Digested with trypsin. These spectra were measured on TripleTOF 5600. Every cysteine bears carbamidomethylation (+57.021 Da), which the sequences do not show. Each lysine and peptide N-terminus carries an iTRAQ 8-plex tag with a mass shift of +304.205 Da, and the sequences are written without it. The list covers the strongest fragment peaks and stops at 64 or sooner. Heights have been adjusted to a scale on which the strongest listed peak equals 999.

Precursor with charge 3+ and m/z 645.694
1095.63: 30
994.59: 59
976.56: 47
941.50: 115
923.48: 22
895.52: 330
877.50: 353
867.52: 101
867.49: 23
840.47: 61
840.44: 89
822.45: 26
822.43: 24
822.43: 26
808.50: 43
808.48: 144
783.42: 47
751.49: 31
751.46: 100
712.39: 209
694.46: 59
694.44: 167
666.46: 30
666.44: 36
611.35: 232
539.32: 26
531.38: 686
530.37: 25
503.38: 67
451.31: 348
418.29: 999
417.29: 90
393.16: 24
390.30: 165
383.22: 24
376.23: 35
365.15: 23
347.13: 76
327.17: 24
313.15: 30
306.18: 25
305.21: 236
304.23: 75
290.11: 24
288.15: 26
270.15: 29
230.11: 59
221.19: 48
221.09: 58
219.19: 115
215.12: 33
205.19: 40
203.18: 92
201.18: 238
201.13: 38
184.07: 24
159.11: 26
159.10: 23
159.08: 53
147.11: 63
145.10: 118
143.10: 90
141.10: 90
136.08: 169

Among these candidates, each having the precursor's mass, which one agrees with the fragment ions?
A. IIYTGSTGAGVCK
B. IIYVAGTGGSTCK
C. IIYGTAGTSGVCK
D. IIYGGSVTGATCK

D. Matched b and y fragment ions: 6 for A, 7 for B, 7 for C and 15 for D.

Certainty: 0.99
Fragment ions:
mz,ion
451.31,y1
611.35,y2
306.18,y2^2
712.39,y3
783.42,y4
840.44,y5
941.50,y6
418.29,b1
531.38,b2
694.44,b3
751.46,b4
808.48,b5
895.52,b6
994.59,b7
1095.63,b8
383.22,y4-H2O^2
822.45,y5-H2O
923.48,y6-H2O
877.50,b6-H2O
976.56,b7-H2O
390.30,a1
503.38,a2
666.46,a3
867.52,a6
159.08,internal TG
221.09,internal YG
230.11,internal TGA
288.15,internal SVT
136.08,immonium Y
305.21,cleaved tag